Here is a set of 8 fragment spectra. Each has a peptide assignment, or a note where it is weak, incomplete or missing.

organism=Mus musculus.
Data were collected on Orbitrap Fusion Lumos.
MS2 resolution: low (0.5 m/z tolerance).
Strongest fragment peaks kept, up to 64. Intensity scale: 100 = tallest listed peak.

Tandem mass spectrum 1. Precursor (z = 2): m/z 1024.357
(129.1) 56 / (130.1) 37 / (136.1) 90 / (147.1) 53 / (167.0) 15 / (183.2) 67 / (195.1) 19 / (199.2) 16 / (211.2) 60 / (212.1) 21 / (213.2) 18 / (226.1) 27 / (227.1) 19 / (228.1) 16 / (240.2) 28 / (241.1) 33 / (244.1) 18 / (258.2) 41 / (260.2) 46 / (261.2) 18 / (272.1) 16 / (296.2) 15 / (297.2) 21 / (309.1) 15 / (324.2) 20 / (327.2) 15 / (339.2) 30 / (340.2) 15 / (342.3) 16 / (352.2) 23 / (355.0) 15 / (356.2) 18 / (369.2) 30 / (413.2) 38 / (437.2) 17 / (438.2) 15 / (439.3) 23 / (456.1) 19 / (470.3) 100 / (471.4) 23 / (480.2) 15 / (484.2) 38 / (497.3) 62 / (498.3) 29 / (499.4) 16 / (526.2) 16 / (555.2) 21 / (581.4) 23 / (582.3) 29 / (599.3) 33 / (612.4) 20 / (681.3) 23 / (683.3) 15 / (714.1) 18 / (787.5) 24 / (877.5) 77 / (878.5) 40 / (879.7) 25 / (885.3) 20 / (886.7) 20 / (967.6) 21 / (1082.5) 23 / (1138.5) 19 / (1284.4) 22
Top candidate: KES(+79.97)ESEDS(+79.97)S(+79.97)DDEPLIK
Chance of being right: 90%
Other possibilities: KESES(+79.97)EDS(+79.97)S(+79.97)DDEPLIK, probability 5%
Positional isomers that this scan does not fully resolve.
Modifications: phosphorylation on S3, phosphorylation on S8 and phosphorylation on S9
Explained intensity: 30%
Precursor neutral mass: 2046.699 Da
Order not shown by the fragments: K1-E2, S3-D7, S8-D11, P13-L14
Fragment matches, taking the likeliest candidate:
| m/z | ion |
|---|---|
| 470.3 | y4 |
| 129.1 | y1-H2O |
| 147.1 | y1 |
| 260.2 | y2 |
| 258.2 | b2 |
| 241.1 | b2-NH3 |
| 599.3 | y5 |
| 582.3 | y9++ or y5-NH3 |
| 240.2 | b2-H2O |
| 471.4 | y4 isotope |
| 581.4 | y5-H2O |
| 885.3 | b7 |
| 456.1 | b4-H3PO4 |
| 356.2 | y3-NH3 |
| 526.2 | a4 |
| 327.2 | b3-H3PO4 |

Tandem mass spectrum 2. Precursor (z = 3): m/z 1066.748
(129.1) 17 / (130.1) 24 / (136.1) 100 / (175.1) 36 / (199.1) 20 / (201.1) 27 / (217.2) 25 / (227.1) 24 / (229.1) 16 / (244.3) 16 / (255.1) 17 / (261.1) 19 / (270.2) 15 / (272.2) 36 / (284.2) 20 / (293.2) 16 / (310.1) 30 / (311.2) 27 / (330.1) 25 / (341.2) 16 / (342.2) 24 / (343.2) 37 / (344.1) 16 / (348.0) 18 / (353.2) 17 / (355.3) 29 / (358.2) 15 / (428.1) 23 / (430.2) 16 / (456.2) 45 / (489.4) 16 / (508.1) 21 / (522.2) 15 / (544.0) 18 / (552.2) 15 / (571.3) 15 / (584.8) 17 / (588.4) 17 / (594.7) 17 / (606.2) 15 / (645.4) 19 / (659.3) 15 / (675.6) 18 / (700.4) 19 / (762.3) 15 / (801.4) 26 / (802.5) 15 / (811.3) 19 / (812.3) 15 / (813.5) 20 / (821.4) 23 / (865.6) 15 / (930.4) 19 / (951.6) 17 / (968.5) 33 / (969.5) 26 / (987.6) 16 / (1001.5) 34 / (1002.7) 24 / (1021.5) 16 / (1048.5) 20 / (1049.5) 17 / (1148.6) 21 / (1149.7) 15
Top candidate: unassigned
Precursor neutral mass: 3197.222 Da

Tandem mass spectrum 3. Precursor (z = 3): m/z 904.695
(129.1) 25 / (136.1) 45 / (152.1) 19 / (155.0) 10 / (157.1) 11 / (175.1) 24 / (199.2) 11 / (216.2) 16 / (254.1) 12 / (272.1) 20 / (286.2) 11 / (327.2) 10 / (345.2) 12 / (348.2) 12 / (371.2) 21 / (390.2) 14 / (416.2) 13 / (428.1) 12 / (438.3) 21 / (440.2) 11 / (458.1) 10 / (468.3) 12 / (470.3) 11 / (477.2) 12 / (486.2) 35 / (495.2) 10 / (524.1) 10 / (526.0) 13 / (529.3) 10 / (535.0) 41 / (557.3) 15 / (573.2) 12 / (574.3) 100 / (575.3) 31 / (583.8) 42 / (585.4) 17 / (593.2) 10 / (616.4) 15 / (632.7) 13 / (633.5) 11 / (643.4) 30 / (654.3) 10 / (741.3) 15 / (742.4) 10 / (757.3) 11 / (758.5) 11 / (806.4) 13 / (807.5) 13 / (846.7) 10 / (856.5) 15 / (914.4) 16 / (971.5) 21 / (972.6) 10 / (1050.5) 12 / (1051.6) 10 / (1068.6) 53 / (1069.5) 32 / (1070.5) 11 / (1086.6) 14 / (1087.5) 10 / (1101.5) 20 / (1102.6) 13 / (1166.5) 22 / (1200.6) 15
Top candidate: SKEPSSPGTDDVFT(+79.97)PGSSDS(+79.97)PSSQR
Chance of being right: 85%
Other possibilities: SKEPSSPGTDDVFTPGS(+79.97)SDS(+79.97)PSSQR, probability 10%; SKEPSSPGTDDVFTPGSS(+79.97)DS(+79.97)PSSQR, probability 5%
Positional isomers that this scan does not fully resolve.
Modifications: phosphorylation on T14 and phosphorylation on S20
Explained intensity: 43%
Precursor neutral mass: 2711.063 Da
Order not shown by the fragments: S1-K2, P4-S5, P7-D11, F13-P15, G16-S18, S23-Q24
Fragment matches, taking the likeliest candidate:
| m/z | ion |
|---|---|
| 574.3 | y5 |
| 575.3 | y5 isotope |
| 643.4 | y6-H3PO4 |
| 175.1 | y1 |
| 1166.5 | y11-H2O |
| 371.2 | y6++ |
| 1101.5 | b11 |
| 216.2 | b2 |
| 1200.6 | b12 |
| 741.3 | y6 |
| 856.5 | y7 |
| 557.3 | y5-NH3 |
| 616.4 | b6 |
| 390.2 | y3 |
| 806.4 | y14++ |
| 1102.6 | b11 isotope |
| 477.2 | y4 |
| 345.2 | b3 |
| 199.2 | b2-NH3 |
| 758.5 | y7-H3PO4 |
| 286.2 | y2-NH3 |
| 157.1 | y1-H2O |
| 757.3 | y13++ or y14-H3PO4++ |
| 327.2 | b3-H2O |
| 529.3 | b5 |
| 495.2 | y10-H3PO4++ |
| 1087.5 | y10 |

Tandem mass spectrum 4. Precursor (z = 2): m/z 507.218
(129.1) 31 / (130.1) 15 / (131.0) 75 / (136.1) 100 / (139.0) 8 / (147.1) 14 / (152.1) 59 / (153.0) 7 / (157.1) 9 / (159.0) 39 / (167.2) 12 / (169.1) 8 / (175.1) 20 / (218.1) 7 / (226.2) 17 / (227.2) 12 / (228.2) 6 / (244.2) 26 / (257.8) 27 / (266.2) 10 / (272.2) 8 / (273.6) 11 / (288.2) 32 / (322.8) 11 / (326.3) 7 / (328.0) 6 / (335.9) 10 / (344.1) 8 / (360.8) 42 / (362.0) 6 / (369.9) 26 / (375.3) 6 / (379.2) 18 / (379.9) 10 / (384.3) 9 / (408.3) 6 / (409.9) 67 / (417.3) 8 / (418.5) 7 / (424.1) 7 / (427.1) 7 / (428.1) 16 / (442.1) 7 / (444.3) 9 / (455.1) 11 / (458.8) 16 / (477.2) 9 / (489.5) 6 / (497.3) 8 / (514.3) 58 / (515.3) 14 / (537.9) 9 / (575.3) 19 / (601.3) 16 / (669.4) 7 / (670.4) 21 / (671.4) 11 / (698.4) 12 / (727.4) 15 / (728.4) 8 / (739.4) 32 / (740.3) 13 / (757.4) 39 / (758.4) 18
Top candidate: SASS(+79.97)SPEIR
Chance of being right: 75%
Other possibilities: SAS(+79.97)SSPEIR, probability 15%; SASSS(+79.97)PEIR, probability 5%
Positional isomers that this scan does not fully resolve.
Precursor neutral mass: 1012.421 Da
Fragment matches, taking the likeliest candidate:
| m/z | ion |
|---|---|
| 131.0 | a2 |
| 514.3 | y4 |
| 757.4 | y7-H3PO4 |
| 159.0 | b2 |
| 288.2 | y2 |
| 257.8 | y4++ |
| 670.4 | y6-H3PO4 |
| 175.1 | y1 |
| 758.4 | y7-H3PO4 isotope |
| 601.3 | y5 |
| 515.3 | y4 isotope |
| 671.4 | y6-H3PO4 isotope |
| 157.1 | y1-H2O |
| 417.3 | y3 |
| 218.1 | a3 |

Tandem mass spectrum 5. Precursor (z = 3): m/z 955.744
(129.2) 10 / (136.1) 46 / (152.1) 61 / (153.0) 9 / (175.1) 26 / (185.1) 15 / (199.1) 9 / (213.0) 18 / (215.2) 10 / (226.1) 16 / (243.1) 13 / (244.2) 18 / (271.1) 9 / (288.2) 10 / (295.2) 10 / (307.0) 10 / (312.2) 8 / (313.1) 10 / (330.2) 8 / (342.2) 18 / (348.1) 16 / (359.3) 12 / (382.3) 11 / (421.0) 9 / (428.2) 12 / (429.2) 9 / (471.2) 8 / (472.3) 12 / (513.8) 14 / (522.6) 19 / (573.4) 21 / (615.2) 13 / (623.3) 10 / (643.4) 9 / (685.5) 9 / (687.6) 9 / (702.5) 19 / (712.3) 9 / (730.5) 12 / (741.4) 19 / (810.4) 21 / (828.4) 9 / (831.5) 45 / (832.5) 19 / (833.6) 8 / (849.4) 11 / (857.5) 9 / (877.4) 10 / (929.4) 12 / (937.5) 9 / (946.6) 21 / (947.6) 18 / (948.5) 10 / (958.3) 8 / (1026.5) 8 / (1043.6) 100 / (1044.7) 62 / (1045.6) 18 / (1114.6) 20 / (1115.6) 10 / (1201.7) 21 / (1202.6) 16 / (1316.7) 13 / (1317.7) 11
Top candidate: RSS(+79.97)SNESFSSNQSADSAPDEETLALR
Chance of being right: 35%
Other possibilities: RS(+79.97)SSNESFSSNQSADSAPDEETLALR, probability 30%; RSSS(+79.97)NESFSSNQSADSAPDEETLALR, probability 30%
Positional isomers that this scan does not fully resolve.
Precursor neutral mass: 2864.210 Da
Fragment matches, taking the likeliest candidate:
| m/z | ion |
|---|---|
| 1043.6 | y9 |
| 1044.7 | y9 isotope |
| 831.5 | y7 |
| 175.1 | y1 |
| 946.6 | y8 |
| 810.4 | b7-H2O |
| 1201.7 | y11 |
| 573.4 | y5 |
| 1114.6 | y10 |
| 741.4 | b6 |
| 702.5 | y6 |
| 522.6 | y9++ |
| 832.5 | y7 isotope |
| 244.2 | b2 |
| 226.1 | b2-H2O |
| 1202.6 | y11 isotope |
| 1316.7 | y12 |
| 472.3 | y4 |
| 359.3 | y3 |
| 1317.7 | y12 isotope |
| 288.2 | y2 |
| 307.0 | b5++ |
| 1115.6 | y10 isotope |
| 877.4 | b8-H3PO4 |
| 129.2 | a1 |
| 643.4 | b6-H3PO4 |
| 828.4 | b7 |
| 685.5 | y6-NH3 or y13-H2O++ |

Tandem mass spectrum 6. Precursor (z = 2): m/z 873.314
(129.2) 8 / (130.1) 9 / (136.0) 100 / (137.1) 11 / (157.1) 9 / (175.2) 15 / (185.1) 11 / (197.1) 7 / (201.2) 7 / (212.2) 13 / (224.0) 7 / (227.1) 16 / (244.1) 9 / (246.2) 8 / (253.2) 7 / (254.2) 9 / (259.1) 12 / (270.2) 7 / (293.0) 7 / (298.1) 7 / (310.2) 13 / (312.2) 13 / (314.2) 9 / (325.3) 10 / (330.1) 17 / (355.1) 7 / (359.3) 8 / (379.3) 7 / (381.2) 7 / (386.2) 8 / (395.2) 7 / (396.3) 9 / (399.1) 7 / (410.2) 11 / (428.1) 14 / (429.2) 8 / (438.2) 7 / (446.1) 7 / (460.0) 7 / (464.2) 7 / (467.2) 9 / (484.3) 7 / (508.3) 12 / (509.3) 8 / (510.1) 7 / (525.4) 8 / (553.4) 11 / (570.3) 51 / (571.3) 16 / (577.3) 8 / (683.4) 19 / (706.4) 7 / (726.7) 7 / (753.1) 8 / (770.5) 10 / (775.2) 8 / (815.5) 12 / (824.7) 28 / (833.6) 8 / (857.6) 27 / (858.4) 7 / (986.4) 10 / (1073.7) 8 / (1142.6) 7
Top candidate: NS(+79.97)S(+79.97)GS(+79.97)SESSLPNLAR
Chance of being right: 55%
Other possibilities: NS(+79.97)S(+79.97)GSS(+79.97)ESSLPNLAR, probability 30%; NS(+79.97)SGS(+79.97)S(+79.97)ESSLPNLAR, probability 10%
Positional isomers that this scan does not fully resolve.
Precursor neutral mass: 1744.613 Da
Fragment matches, taking the likeliest candidate:
| m/z | ion |
|---|---|
| 570.3 | y5 |
| 824.7 | prec-H3PO4++ |
| 857.6 | y8 |
| 683.4 | y6 |
| 571.3 | y5 isotope |
| 175.2 | y1 |
| 553.4 | y5-NH3 |
| 986.4 | y9 |
| 770.5 | y7 |
| 157.1 | y1-H2O |
| 254.2 | a2 |
| 1073.7 | y10 |
| 359.3 | y3 |
| 246.2 | y2 |
| 858.4 | y8 isotope |
| 1142.6 | y11-H3PO4 |

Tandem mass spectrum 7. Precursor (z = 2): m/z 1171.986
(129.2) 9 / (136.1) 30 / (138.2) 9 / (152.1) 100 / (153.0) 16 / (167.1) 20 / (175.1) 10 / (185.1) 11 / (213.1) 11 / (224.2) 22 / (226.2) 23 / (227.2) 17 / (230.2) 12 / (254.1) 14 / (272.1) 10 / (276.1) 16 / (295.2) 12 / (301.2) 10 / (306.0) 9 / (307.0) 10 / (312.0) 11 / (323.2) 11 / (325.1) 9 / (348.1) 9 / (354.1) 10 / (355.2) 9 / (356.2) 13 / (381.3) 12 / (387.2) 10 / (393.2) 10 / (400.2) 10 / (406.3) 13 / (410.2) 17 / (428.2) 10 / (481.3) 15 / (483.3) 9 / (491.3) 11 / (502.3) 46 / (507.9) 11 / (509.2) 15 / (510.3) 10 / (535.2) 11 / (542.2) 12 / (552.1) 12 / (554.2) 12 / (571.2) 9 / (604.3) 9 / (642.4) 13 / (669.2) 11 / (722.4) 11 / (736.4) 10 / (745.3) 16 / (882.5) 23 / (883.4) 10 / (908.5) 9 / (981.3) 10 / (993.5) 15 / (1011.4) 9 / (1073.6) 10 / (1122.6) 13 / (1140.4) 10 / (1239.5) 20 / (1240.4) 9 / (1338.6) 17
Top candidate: SVS(+79.97)PGVTQAVVEEHCAS(+79.97)PEEK
Chance of being right: 60%
Other possibilities: S(+79.97)VSPGVTQAVVEEHCAS(+79.97)PEEK, probability 30%; SVSPGVT(+79.97)QAVVEEHCAS(+79.97)PEEK, probability 5%
Positional isomers that this scan does not fully resolve.
Precursor neutral mass: 2341.957 Da
Fragment matches, taking the likeliest candidate:
| m/z | ion |
|---|---|
| 502.3 | y4 |
| 882.5 | y8-H3PO4 |
| 1239.5 | y11-H3PO4 |
| 1338.6 | y12-H3PO4 |
| 410.2 | b5-H3PO4 |
| 745.3 | y7-H3PO4 |
| 276.1 | y2 |
| 509.2 | b6-H3PO4 |
| 642.4 | y6-H3PO4 |
| 669.2 | y5 |
| 387.2 | y3-H2O |
| 1140.4 | y10-H3PO4 |
| 883.4 | y8-H3PO4 isotope |
| 354.1 | b3 |
| 1011.4 | y9-H3PO4 |
| 908.5 | b10-H3PO4 |
| 1240.4 | y11-H3PO4 isotope |

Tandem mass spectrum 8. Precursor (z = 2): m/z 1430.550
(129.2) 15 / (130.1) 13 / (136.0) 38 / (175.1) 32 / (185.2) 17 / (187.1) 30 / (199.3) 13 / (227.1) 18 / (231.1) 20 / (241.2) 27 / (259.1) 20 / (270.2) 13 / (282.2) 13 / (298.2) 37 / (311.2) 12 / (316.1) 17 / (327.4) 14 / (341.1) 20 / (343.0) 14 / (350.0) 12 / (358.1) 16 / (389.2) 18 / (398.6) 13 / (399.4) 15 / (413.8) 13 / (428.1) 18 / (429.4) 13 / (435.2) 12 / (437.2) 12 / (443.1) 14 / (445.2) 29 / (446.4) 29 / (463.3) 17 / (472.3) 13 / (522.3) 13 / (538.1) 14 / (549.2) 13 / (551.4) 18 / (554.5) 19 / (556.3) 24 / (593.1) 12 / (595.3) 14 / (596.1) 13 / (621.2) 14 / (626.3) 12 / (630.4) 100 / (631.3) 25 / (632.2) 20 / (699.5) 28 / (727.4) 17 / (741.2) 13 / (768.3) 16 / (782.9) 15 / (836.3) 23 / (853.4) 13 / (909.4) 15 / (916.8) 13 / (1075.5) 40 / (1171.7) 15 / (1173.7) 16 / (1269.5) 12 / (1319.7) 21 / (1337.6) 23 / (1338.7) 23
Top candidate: none found
Precursor neutral mass: 2859.085 Da